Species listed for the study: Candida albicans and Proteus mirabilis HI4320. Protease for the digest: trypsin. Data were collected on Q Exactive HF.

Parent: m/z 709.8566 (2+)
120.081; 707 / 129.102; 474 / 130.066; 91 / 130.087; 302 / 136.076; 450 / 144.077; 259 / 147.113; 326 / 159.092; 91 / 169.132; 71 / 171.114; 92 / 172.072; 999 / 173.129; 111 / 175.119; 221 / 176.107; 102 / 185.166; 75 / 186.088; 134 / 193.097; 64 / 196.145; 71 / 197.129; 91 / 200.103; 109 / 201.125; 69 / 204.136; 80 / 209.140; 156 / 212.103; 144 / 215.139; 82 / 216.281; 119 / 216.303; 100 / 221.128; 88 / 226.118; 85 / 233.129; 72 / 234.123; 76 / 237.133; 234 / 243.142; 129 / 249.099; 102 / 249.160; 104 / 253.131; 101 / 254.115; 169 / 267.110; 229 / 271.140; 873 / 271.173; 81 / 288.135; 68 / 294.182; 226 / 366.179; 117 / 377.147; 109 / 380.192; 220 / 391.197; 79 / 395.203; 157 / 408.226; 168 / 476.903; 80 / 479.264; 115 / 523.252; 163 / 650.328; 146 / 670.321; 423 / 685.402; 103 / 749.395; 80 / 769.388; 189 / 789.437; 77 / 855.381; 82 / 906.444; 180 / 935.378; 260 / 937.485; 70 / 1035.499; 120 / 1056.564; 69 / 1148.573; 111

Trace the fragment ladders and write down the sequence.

Precursor at m/z 709.8566 and 2+, hence neutral mass 1417.699 Da.

y series, read from the C-terminus, starting from water plus a proton (19.018):
y1 147.113: +128.095 = K
y2 294.182: +147.069 = F
y3 408.226: +114.044 = N
y4 523.252: +115.026 = D
y5 670.321: +147.069 = F
y6 769.388: +99.067 = V
y7 906.444: +137.056 = H
y8 1035.499: +129.055 = E
y9 1148.573: +113.074 = L/I
From: last y ion; to: whole peptide (MH+); difference: 270.13 = a mass that would fit N + R

Here is the b series, read from the N-terminus and starting from a proton (1.007):
b2 172.072: +171.065 = a mass that would fit G + N
b3 271.140: +99.068 = V
b(n) 650.328: +379.188 = a gap of unknown composition
b(n) 749.395: +99.067 = V

Together the steps give {171.065}VLEHVFDNFK, with each open stretch written as its mass. Each L may be isoleucine.

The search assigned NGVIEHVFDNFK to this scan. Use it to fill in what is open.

NG accounts for the 171.065 gap (calc. 171.064).
The peptide's calculated mass is 1417.699 Da.

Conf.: 0.99
Matched peaks: {"y1": 147.113, "y2": 294.182, "y3": 408.226, "y4": 523.252, "y5": 670.321, "y6": 769.388, "y7": 906.444, "y8": 1035.499, "y9": 1148.573, "b2": 172.072, "b3": 271.140, "b6": 650.328, "b7": 749.395, "y1-H2O": 129.102, "y1-NH3": 130.087, "y3-NH3": 391.197, "b3-H2O": 253.131, "b3-NH3": 254.115, "a2": 144.077, "a3": 243.142, "internal-HV-CO": 209.140, "internal-HV": 237.133, "internal-EH-H2O": 249.099, "internal-EH": 267.110, "internal-EHV": 366.179, "internal-FDN": 377.147, "internal-IEH": 380.192, "internal-VIEH": 479.264, "immonium F": 120.081}